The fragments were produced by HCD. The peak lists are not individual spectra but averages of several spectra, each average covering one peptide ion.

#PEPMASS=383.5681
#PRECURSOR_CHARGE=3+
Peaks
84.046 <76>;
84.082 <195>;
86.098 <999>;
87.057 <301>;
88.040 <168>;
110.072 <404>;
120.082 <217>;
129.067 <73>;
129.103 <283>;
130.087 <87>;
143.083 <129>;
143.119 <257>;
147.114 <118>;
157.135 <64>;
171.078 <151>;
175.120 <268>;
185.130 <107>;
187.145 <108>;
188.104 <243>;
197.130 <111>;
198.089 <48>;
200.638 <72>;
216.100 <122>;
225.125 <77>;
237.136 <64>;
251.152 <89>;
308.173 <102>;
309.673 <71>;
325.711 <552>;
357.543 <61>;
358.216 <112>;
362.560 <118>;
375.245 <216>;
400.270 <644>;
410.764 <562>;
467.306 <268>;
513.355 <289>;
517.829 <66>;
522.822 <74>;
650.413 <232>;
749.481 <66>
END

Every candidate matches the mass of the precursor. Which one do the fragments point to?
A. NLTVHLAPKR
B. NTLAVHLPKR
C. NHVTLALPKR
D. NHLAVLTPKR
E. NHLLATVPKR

Answer: B
The counts of b and y ions that match are 5 for A, 12 for B, 5 for C, 5 for D and 4 for E.

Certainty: 0.99
Marked peaks:
| m/z | ion |
|---|---|
| 84.082 | immonium K-17 |
| 86.098 | immonium L/I |
| 87.057 | a1 |
| 110.072 | immonium H |
| 157.135 | internal LA-28 |
| 175.120 | y1 |
| 185.130 | internal LA |
| 188.104 | a2 |
| 198.089 | b2-18 |
| 200.638 | y3^2+ |
| 216.100 | b2 |
| 237.136 | internal VH |
| 251.152 | internal HL |
| 308.173 | internal AVH |
| 309.673 | b6-18^2+ |
| 325.711 | y5^2+ |
| 375.245 | y6^2+ |
| 400.270 | y3 |
| 410.764 | y7^2+ |
| 467.306 | y8^2+ |
| 513.355 | y4 |
| 517.829 | y9^2+ |
| 650.413 | y5 |
| 749.481 | y6 |